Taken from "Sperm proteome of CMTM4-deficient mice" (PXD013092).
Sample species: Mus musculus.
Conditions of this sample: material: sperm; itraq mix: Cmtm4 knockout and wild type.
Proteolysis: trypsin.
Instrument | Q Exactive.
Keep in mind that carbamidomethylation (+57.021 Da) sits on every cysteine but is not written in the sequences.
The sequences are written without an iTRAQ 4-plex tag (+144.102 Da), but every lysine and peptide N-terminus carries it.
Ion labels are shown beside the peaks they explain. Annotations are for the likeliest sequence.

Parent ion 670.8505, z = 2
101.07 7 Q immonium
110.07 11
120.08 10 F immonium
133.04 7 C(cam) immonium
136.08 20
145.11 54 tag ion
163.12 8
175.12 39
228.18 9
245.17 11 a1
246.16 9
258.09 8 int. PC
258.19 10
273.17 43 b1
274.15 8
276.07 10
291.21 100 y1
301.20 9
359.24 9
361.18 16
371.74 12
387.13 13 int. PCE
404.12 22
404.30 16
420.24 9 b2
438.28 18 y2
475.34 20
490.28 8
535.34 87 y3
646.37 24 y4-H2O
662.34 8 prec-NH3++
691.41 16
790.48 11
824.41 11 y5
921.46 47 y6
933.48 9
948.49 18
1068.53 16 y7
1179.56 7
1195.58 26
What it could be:
#1 QFPCEPFK (near certain)
PTMs: only the fixed ones | Theoretical neutral mass: 1339.6838 Da | Precursor mass error: +2.0 ppm | Matched intensity: 59% | Backbone bonds with an ion: 6 of 7 | From protein: Aspartate--tRNA ligase, cytoplasmic (Dars1, Q922B2) | Position in protein: 331-338 | Organism: Mus musculus | Residues whose order the peaks leave open: C4-E5